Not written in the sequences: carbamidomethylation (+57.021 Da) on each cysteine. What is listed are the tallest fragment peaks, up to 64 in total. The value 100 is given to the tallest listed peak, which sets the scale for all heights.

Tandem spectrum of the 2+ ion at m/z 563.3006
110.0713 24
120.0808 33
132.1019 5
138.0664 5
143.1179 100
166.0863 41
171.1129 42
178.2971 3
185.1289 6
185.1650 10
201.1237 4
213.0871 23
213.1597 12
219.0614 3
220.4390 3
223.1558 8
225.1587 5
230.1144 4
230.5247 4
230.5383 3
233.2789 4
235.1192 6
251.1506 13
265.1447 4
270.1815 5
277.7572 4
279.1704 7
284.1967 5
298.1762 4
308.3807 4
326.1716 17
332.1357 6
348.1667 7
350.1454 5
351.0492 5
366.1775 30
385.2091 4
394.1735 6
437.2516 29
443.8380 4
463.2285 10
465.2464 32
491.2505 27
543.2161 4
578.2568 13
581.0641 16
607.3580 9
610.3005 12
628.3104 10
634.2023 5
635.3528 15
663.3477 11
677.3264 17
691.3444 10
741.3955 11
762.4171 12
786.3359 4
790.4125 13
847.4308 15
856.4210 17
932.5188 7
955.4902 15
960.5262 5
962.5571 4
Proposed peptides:
  GLVDLHPDIF: almost certain, 99%
PTMs: none | Formula: C53H80N12O15 | Calculated monoisotopic mass: 1124.5866 Da | Bond coverage: 7 of 9 | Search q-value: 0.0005 | Species: Caenorhabditis elegans
Peak identities:
mz,ion
110.0713,H immonium
120.0808,F immonium
143.1179,a2
166.0863,y1
171.1129,b2
185.1650,internal LV-CO
213.0871,internal PD
213.1597,internal LV
223.1558,internal LH-CO
235.1192,internal HP
251.1506,internal LH
270.1815,b3
279.1704,y2
326.1716,internal PDI
350.1454,internal HPD
366.1775,internal DLH
385.2091,b4
463.2285,internal DLHP
465.2464,internal VDLH
491.2505,y4
607.3580,a6
610.3005,y5-H2O
628.3104,y5
635.3528,b6
741.3955,y6
847.4308,b8
856.4210,y7
955.4902,y8

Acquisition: The sample originates from Caenorhabditis elegans. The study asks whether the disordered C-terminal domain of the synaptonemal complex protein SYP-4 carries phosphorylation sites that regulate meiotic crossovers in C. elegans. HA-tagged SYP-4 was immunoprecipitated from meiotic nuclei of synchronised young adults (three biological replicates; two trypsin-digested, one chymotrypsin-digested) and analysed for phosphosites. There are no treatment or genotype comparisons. Sample conditions: strain: syp-4::ha(ie29); gfp::cosa-1(meIs8); genotype: HA-tagged SYP-4, GFP-tagged COSA-1; material: meiotic nuclei from germline; time: young adult (48 hours after L1); medium: peptone-enriched nematode growth medium with E. coli OP50; treatment: bait: anti-HA antibody (SYP-4::HA); extract: anti-HA immunoprecipitation, in-gel digestion. Digestion of the proteins employed chymotrypsin.